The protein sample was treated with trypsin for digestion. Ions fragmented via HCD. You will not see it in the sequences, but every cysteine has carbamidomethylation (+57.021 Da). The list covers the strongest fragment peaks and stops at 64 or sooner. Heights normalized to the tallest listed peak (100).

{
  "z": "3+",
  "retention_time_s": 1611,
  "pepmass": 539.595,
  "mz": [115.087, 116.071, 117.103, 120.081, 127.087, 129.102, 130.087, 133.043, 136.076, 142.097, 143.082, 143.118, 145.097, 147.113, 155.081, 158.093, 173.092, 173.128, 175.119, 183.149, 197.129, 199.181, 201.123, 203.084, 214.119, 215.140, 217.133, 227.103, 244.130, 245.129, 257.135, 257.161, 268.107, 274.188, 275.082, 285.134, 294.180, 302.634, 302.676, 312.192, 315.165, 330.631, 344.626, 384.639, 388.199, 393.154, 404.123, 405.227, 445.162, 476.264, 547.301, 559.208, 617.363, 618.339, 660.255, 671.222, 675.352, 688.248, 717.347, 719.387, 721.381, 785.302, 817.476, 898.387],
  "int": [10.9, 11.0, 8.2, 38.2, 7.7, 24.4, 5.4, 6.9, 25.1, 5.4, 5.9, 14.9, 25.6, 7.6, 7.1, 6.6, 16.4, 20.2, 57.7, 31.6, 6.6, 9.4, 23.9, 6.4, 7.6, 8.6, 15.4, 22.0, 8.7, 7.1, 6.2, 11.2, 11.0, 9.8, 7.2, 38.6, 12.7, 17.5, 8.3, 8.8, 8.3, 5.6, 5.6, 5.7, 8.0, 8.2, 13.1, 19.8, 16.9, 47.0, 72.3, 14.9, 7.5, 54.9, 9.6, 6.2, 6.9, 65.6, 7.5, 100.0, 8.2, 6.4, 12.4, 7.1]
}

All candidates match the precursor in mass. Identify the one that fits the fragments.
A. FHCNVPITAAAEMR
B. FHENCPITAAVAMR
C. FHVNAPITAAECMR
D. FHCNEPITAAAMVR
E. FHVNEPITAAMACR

Answer: D (FHCNEPITAAAMVR).

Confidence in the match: 0.99
Assignments: 175.119 = y(1), 274.188 = y(2), 405.227 = y(3), 476.264 = y(4), 547.301 = y(5), 618.339 = y(6), 719.387 = y(7), 285.134 = b(2), 445.162 = b(3), 559.208 = b(4), 688.248 = b(5), 344.626 = b(5)++, 785.302 = b(6), 393.154 = b(6)++, 898.387 = b(7), 158.093 = y(1)-NH3, 257.161 = y(2)-NH3, 388.199 = y(3)-NH3, 671.222 = b(5)-NH3, 384.639 = b(6)-NH3++, 660.255 = a(5), 115.087 = internal AA-CO, 143.082 = internal AA, 145.097 = internal TA-CO, 155.081 = internal TA-H2O, 173.092 = internal TA, 197.129 = internal IT-H2O, 203.084 = internal AM, 214.119 = internal AAA, 215.140 = internal IT, 227.103 = internal EP, 244.130 = internal TAA, 275.082 = internal CN, 294.180 = internal PIT-H2O, 312.192 = internal PIT, 315.165 = internal TAAA, 404.123 = internal CNE, 120.081 = imm(F), 133.043 = imm(C(cam))